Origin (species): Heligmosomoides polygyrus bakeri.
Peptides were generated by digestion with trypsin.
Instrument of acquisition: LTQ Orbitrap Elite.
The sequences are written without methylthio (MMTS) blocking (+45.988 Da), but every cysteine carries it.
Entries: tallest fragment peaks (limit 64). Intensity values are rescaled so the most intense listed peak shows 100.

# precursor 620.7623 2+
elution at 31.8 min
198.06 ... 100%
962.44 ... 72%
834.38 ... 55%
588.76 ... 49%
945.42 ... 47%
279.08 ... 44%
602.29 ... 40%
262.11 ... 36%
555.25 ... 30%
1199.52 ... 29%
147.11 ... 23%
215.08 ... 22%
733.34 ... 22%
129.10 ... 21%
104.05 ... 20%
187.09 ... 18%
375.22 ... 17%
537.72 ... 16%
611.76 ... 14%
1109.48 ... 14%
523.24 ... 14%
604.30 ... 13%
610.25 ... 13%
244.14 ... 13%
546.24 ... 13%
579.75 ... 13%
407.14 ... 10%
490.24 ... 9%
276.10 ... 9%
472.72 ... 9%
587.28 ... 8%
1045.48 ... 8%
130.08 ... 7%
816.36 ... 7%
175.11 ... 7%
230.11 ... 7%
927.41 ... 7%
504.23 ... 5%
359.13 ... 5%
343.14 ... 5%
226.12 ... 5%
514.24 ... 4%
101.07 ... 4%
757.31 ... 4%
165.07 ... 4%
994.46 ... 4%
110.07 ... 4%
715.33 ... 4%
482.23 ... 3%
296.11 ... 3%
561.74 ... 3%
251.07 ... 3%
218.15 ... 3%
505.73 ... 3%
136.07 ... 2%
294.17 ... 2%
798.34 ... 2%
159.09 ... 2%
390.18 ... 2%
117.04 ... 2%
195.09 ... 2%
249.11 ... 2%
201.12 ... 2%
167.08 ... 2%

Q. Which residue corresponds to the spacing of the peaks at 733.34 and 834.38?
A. The separation is 101.04, consistent with threonine (T) at residue mass 101.05.

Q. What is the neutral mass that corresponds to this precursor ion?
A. 1239.510 Da, obtained as 2 × (m/z − 1.00728).

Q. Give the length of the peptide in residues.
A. Peptide length = 10 residues.

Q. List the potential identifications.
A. MM(ox)QTENDLDK
Probability: 95%

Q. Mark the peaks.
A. 101.07: imm(Q), 104.05: imm(M), 130.08: y1-NH3, 147.11: y1, 215.08: b2-CH4SO, 276.10: int(M(ox)Q), 279.08: b2, 343.14: b3-CH4SO, 375.22: y3, 407.14: b3, 472.72: y8-H2O++, 523.24: y9-CH4SO++, 546.24: y9-H2O++, 555.25: y9++, 588.76: p-CH4SO++, 604.30: y5, 611.76: p-H2O++, 715.33: y6-H2O, 733.34: y6, 834.38: y7, 945.42: y8-NH3, 962.44: y8, 1045.48: y9-CH4SO, 1109.48: y9

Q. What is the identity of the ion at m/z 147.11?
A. The identity of the m/z 147.11 peak is y1: the last residue (K), charge 1+.